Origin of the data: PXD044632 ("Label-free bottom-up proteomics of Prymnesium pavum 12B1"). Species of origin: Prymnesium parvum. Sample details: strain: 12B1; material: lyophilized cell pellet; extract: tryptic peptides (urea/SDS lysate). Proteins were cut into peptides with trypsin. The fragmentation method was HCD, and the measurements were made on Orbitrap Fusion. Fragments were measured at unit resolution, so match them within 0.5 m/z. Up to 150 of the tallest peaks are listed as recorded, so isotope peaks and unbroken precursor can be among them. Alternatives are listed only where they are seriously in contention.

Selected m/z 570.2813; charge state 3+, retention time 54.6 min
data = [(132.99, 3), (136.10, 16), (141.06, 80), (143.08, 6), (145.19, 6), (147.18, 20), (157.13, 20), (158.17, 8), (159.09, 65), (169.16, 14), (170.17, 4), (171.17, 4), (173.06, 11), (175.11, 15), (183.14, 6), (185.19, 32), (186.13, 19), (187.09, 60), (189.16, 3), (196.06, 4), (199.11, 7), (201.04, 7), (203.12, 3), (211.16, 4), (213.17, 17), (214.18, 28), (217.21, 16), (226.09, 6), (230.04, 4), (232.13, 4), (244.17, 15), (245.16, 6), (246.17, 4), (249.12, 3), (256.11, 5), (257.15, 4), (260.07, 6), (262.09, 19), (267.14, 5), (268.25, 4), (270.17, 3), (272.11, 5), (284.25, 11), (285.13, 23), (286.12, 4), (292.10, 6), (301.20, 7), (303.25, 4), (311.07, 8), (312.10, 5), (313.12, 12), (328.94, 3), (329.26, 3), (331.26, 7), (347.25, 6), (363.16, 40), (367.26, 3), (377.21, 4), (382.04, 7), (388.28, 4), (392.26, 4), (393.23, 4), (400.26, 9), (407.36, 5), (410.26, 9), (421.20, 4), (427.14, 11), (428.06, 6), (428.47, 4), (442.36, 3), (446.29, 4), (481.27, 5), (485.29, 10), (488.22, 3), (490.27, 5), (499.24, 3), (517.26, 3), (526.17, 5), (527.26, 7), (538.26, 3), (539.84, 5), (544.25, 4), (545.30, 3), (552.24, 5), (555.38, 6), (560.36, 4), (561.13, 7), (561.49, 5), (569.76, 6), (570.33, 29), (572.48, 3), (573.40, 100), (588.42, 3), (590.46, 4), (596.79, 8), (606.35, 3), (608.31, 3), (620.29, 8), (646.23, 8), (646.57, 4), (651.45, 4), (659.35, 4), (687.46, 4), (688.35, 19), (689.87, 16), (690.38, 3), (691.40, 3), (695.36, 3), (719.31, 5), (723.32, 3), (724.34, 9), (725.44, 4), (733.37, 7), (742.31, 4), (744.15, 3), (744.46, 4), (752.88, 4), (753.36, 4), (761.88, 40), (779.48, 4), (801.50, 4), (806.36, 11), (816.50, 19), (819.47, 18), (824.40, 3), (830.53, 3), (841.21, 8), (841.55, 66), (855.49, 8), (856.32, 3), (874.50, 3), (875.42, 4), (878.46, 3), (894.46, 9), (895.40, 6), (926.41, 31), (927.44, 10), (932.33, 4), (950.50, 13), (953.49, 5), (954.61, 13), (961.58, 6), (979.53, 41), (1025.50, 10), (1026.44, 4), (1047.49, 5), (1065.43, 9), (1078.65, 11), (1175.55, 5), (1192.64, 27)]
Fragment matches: 136.10 = Y immonium, 147.18 = y1, 159.09 = a2, 169.16 = b2-H2O, 187.09 = b2, 226.09 = b3-H2O, 244.17 = b3 or y2-H2O, 262.09 = y2, 313.12 = b4-H2O, 363.16 = y3, 499.24 = b6-H2O, 517.26 = b6, 555.38 = y5-H2O, 573.40 = y5, 596.79 = y10++, 646.23 = y11++, 688.35 = y6, 689.87 = y12++, 724.34 = b14++, 761.88 = y14++, 816.50 = y7, 819.47 = y15++, 979.53 = y8, 1078.65 = y9, 1192.64 = y10
Peptide matches:
#1 ADGSSVNVYKDPITDK [secure]
PTMs: none
Elemental formula: C73H117N19O28
Calculated mass: 1707.8315 Da
Explained intensity: 38%
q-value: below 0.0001
Source protein: Nicotinamide phosphoribosyltransferase (AB1Y20_012636, A0AB34IL64)
Position in protein: 406-421
Precursor neutral mass: 1707.822 Da